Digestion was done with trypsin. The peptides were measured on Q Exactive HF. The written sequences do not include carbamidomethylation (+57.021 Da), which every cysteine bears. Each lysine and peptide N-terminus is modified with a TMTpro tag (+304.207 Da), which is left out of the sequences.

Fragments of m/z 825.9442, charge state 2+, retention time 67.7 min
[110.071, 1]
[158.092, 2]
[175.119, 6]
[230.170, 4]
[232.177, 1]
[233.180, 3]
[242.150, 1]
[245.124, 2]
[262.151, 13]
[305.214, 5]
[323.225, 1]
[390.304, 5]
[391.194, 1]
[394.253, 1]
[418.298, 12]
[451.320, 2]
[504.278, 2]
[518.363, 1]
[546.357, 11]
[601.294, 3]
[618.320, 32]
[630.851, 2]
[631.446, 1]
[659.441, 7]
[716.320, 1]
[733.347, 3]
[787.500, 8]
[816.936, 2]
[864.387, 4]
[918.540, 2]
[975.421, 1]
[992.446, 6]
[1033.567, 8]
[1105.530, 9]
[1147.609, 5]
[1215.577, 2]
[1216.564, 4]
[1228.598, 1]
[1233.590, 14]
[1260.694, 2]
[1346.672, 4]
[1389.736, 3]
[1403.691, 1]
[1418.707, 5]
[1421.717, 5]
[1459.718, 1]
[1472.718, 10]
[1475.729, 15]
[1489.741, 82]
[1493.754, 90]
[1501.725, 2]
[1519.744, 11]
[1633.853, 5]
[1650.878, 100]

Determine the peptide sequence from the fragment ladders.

The 2+ precursor at m/z 825.9442 corresponds to a neutral mass of 1649.874 Da.

The y ladder begins at 19.018 (water plus a proton) and is read from the C-terminus:
y1 175.119: +156.101 = R
y2 262.151: +87.032 = S
y3 391.194: +129.043 = E
y4 504.278: +113.084 = L/I
y5 618.320: +114.042 = N
y6 733.347: +115.027 = D
y7 864.387: +131.040 = M
y8 992.446: +128.059 = Q
y9 1105.530: +113.084 = L/I
y10 1233.590: +128.060 = Q
Spacing between the final y ion and MH+: 417.29 = L/I with the terminal +304.21

b series | from N-terminus | start H+ (1.007):
b1 418.298: +417.291 = L/I with the terminal +304.21
b2 546.357: +128.059 = Q
b3 659.441: +113.084 = L/I
b4 787.500: +128.059 = Q
b5 918.540: +131.040 = M
b6 1033.567: +115.027 = D
b7 1147.609: +114.042 = N
b8 1260.694: +113.085 = L/I
b9 1389.736: +129.042 = E
From the final b ion to the whole peptide (MH+ minus water): 243.13 = a mass that would fit R + S

It matches LQLQMDNLESR, which is 1649.873 Da by calculation. The ladders do not distinguish L from I.

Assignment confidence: high
Fragment assignments: 175.12 [y1], 262.15 [y2], 391.19 [y3], 504.28 [y4], 618.32 [y5], 733.35 [y6], 864.39 [y7], 992.45 [y8], 1105.53 [y9], 1233.59 [y10], 418.30 [b1], 546.36 [b2], 659.44 [b3], 787.50 [b4], 918.54 [b5], 1033.57 [b6], 1147.61 [b7], 1260.69 [b8], 1389.74 [b9], 158.09 [y1-NH3], 245.12 [y2-NH3], 601.29 [y5-NH3], 716.32 [y6-NH3], 975.42 [y8-NH3], 1215.58 [y10-H2O], 1216.56 [y10-NH3], 390.30 [a1], 518.36 [a2], 631.45 [a3], 816.94 [precursor-H2O++], 1650.88 [precursor], 305.21 [tag ion]